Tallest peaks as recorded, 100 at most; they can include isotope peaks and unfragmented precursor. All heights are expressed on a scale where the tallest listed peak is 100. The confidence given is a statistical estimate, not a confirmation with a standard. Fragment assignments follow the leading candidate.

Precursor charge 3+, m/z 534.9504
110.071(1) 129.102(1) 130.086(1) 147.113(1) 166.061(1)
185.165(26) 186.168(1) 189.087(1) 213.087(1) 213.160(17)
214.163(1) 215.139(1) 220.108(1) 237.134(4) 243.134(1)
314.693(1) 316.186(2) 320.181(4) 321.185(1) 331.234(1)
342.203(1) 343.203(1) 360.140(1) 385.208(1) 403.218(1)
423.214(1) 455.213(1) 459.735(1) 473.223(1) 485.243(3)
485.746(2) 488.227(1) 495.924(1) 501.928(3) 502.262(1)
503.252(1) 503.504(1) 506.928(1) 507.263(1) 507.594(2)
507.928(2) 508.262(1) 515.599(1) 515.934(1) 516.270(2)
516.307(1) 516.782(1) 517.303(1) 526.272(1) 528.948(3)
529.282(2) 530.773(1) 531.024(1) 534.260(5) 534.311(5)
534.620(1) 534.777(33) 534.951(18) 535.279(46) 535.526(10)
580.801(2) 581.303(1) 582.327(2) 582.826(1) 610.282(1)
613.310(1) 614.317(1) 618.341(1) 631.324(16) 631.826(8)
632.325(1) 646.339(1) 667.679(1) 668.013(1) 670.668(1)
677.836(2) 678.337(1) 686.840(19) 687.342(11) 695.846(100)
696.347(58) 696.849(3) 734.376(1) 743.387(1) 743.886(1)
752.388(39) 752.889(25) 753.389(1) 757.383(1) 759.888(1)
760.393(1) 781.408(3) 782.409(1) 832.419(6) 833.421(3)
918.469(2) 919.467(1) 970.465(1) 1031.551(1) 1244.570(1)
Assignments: 110.071 imm(H); 129.102 y1-H2O; 130.086 y1-NH3; 147.113 y1; 185.165 a2; 186.168 a2 13C; 213.160 b2; 214.163 b2 13C; 215.139 internal LE-CO; 243.134 internal LE; 331.234 y3; 342.203 b3; 360.140 internal ETE; 459.735 y8^2; 473.223 internal LETE; 501.928 y13^3; 502.262 y13^3 13C; 517.303 y5; 528.948 prec-H2O^3; 529.282 prec-H2O^3 13C; 534.951 prec^3; 580.801 y10^2; 581.303 y10^2 13C; 618.341 y6; 631.324 y11^2; 631.826 y11^2 13C; 632.325 y11^2 13C2; 686.840 y12-H2O^2; 687.342 y12-H2O^2 13C; 695.846 y12^2; 696.347 y12^2 13C; 696.849 y12^2 13C2; 743.387 y13-H2O^2; 743.886 y13-H2O^2 13C; 752.388 y13^2; 752.889 y13^2 13C; 753.389 y13^2 13C2; 781.408 y7; 782.409 y7 13C; 918.469 y8; 919.467 y8 13C; 1031.551 y9
Putative peptide: VLETELHYTGEALK [firm]
Mods: none; Molecular formula: C72H115N17O24; Stretches of unproven order: G10-E11, A12-L13

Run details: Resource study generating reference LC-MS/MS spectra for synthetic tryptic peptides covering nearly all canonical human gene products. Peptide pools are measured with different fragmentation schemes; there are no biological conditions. The sample: run type: standard. Fragmentation technique: HCD. Source: synthetic peptides.